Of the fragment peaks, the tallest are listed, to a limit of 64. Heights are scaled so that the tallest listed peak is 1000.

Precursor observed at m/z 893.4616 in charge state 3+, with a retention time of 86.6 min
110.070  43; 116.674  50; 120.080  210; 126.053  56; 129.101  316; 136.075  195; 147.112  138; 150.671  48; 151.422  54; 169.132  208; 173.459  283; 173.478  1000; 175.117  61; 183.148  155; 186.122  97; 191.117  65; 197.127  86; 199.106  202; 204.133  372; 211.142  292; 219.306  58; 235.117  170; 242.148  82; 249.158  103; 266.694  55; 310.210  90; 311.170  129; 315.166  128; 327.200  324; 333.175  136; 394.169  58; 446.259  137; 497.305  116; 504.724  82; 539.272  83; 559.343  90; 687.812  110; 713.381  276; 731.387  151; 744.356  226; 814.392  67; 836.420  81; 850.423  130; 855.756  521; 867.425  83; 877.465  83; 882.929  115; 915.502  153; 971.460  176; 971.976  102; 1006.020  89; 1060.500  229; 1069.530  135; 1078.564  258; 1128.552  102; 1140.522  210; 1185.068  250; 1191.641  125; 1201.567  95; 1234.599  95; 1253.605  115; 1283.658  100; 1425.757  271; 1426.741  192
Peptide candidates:
1. IPVNDEEQTNIPHIYAIGDILEGK - near certain, 99%
Explained intensity: 58%
Cleavages seen: 17 of 23
Protein: thioredoxin-disulfide reductase (NADPH) (ROHU_016128, A0A498NL18)
Residues: 421-444
Species: Labeo rohita
Observed mass: 2677.363 Da
Assigned peaks: 110.070 [imm(H)] | 129.101 [y1-H2O] | 136.075 [imm(Y)] | 147.112 [y1] | 169.132 [internal-PV-CO] | 183.148 [a2] | 186.122 [y2-H2O] | 197.127 [internal-PV] | 204.133 [y2] | 211.142 [b2] | 235.117 [internal-PH] | 242.148 [internal-AIG] | 310.210 [b3] | 311.170 [internal-PVN] | 315.166 [y3-H2O] | 333.175 [y3] | 446.259 [y4] | 539.272 [b5] | 559.343 [y5] | 713.381 [y13 2+] | 731.387 [y7] | 744.356 [b13 2+] | 855.756 [y23 3+] | 877.465 [y16 2+] | 915.502 [y9] | 1006.020 [y18 2+] | 1060.500 [b19 2+] | 1078.564 [y10] | 1140.522 [b10] | 1185.068 [y21 2+] | 1191.641 [y11] | 1234.599 [y22 2+] | 1253.605 [b11] | 1425.757 [y13]

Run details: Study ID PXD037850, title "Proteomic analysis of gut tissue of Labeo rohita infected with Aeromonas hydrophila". Sample organism: Labeo rohita. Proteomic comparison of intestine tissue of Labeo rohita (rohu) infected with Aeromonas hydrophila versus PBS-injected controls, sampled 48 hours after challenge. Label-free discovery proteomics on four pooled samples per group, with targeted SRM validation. Peptides were produced with trypsin as the protease. Spectra were recorded on Orbitrap Fusion using HCD fragmentation.